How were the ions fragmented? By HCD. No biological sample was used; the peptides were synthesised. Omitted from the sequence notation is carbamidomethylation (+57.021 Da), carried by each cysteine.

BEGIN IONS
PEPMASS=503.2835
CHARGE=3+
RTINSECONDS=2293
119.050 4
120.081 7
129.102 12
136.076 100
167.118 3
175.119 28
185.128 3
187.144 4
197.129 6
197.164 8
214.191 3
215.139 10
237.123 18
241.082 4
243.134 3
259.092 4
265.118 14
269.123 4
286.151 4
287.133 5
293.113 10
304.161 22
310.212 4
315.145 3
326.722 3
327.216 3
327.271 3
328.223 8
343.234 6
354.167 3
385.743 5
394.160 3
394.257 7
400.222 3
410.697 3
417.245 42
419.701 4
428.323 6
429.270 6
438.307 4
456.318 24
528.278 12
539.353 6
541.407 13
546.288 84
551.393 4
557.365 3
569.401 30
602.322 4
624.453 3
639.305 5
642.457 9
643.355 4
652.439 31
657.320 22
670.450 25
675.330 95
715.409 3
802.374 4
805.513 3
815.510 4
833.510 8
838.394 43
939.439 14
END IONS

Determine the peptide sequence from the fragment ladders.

A precursor at m/z 503.2835 with charge 3+ means a neutral mass of 1506.829 Da.

y ladder from the C-terminus, baseline water + proton = 19.018:
y1 175.119: +156.101 = R
y2 304.161: +129.042 = E
y3 417.245: +113.084 = L/I
y4 546.288: +129.043 = E
y5 675.330: +129.042 = E
y6 838.394: +163.064 = Y
y7 939.439: +101.045 = T
Difference between MH+ and the last y ion: 568.40 = a stretch that the mass alone does not identify

b series, N-terminal residue first, counted from a proton (1.007):
b? 343.234: +342.227 = a stretch that the mass alone does not identify
b? 456.318: +113.084 = L/I
b? 569.401: +113.083 = L/I
b? 670.450: +101.049 = T
b? 833.510: +163.060 = Y

Reading, N- to C-terminus: <gap 342.227>LLTYEELER (unresolved stretches are given as masses). I and L are not distinguished.

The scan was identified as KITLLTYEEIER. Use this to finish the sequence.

342.227 Da is KIT, whose residues add up to 342.227.
Calculated mass 1506.829 Da; observed 1506.829 Da.

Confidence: 99%
Matched peaks: {"136.076": "imm. Y", "175.119": "y1", "187.144": "int. IT-CO", "197.129": "int. IT-H2O", "214.191": "a2", "215.139": "int. IT", "237.123": "int. TY-CO", "241.082": "int. EE-H2O", "243.134": "int. EI", "259.092": "int. EE", "265.118": "int. TY", "286.151": "y2-H2O", "287.133": "y2-NH3", "293.113": "int. YE", "304.161": "y2", "310.212": "int. ITL-H2O", "326.722": "b6-H2O²⁺", "327.216": "b6-NH3²⁺", "328.223": "int. ITL", "343.234": "b3", "394.160": "int. TYE", "400.222": "y3-NH3", "410.697": "y6-H2O²⁺", "417.245": "y3", "419.701": "y6²⁺", "428.323": "a4", "429.270": "int. TLLT", "438.307": "b4-H2O", "456.318": "b4", "528.278": "y4-H2O", "541.407": "a5", "546.288": "y4", "551.393": "b5-H2O", "569.401": "b5", "642.457": "a6", "652.439": "b6-H2O", "657.320": "y5-H2O", "670.450": "b6", "675.330": "y5", "805.513": "a7", "815.510": "b7-H2O", "833.510": "b7", "838.394": "y6", "939.439": "y7"}